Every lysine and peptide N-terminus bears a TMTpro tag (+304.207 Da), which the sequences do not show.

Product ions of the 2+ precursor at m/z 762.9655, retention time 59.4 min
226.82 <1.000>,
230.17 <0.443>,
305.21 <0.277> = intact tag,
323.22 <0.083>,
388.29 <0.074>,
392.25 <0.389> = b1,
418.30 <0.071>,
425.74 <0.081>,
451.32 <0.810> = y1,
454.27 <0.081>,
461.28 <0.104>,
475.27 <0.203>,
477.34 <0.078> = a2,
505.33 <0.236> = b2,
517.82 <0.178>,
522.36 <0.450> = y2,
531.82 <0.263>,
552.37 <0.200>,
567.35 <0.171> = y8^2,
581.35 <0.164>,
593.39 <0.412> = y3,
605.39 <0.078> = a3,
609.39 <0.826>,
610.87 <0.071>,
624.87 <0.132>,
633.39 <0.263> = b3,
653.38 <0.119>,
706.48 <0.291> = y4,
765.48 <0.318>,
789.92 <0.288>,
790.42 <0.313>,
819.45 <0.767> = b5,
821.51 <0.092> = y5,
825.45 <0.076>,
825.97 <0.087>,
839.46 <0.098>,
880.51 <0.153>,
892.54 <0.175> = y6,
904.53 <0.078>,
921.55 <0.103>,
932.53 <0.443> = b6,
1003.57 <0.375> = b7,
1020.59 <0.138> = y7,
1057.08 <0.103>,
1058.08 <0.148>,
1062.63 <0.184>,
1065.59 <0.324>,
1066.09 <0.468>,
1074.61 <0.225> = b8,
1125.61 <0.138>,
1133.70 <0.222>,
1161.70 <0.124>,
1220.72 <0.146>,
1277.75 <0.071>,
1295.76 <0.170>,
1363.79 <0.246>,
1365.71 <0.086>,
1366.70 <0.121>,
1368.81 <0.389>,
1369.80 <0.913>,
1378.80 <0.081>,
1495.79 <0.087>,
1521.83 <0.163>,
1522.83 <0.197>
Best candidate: SIQADIAAK (99%)
Chemical formula: C55[13C]14H119N13[15N]4O20
Monoisotopic mass: 1523.9168 Da
Mass error: -0.3 ppm
Share of listed intensity explained: 36%
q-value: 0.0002
Observed mass: 1523.916 Da
Residues whose order the peaks leave open: none

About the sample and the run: Enzymatic digestion was performed using trypsin. Note that the instrument was Orbitrap Fusion Lumos.